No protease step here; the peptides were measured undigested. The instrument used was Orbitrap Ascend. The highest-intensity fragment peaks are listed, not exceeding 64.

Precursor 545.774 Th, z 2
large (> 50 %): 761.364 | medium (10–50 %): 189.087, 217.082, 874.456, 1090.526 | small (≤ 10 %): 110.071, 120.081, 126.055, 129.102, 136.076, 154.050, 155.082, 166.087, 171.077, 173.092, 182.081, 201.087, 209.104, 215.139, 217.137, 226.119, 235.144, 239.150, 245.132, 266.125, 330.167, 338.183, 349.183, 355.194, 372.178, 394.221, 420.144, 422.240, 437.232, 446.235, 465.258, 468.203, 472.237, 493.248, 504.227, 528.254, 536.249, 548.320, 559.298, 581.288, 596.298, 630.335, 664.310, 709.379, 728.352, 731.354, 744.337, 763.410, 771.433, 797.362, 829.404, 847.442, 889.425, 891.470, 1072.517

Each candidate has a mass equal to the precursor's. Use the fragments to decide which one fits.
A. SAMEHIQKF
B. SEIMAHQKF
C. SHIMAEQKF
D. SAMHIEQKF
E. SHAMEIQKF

Chosen: B (SEIMAHQKF). Per candidate, the matched b and y ions number 3 for A, 8 for B, 4 for C, 3 for D and 3 for E.

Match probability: 99%
Annotation:
ion	m/z
y1	166.087
y3	422.240
y4	559.298
y5	630.335
y7	874.456
b2	217.082
b3	330.167
b7	797.362
y8-18^2+	493.248
a2	189.087
internal AH	209.104
internal IM-28	217.137
internal IM	245.132
internal HQ	266.125
internal HQK	394.221
internal AHQK	465.258
internal MAHQ	468.203
immonium H	110.071
immonium F	120.081